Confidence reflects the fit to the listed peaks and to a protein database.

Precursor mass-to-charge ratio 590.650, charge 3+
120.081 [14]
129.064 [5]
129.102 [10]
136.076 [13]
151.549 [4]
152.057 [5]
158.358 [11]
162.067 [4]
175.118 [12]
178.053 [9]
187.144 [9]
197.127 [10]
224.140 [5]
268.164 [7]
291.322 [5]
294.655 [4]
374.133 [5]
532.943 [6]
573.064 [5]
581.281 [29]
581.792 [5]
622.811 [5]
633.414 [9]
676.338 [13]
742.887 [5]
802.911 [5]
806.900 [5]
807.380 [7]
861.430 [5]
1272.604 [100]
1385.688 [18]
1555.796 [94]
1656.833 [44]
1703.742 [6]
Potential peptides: {"ITAVIPYFGYARQDR": 0.90}
Mods: none
Molecular formula: C82H124N22O22
Monoisotopic mass: 1768.9261 Da
Protein match: Ribose-phosphate pyrophosphokinase (prs, P0A719)
Position in protein: 85-99
Precursor neutral mass: 1768.928 Da
Fragment ions: 120.081 imm(F), 136.076 imm(Y), 175.118 y1, 187.144 a2, 197.127 b2-H2O, 268.164 b3-H2O, 742.887 y12^2, 1272.604 y10, 1385.688 y11, 1555.796 y13, 1656.833 y14

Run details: Sample origin: Escherichia coli. Minicells purified and lysed; anti-GFP pull-down of MS2-GFP-bound mRNA-protein complexes; on-bead trypsin digestion, C18 stage tips; nano-UPLC (Easy-nLC1000) 240-min gradient on Q Exactive Plus, HCD; MaxQuant/Perseus analysis. Recorded for this sample: strain: chi1488 (minicell-producing); material: minicells (cell poles); extract: anti-GFP pull-down of MS2-GFP-bound RNA, on-bead tryptic digest. Digested with trypsin. Analysis was carried out on Q Exactive Plus. These are deconvoluted peaks, so an ion of higher charge, the precursor included, can appear at its 1+ m/z.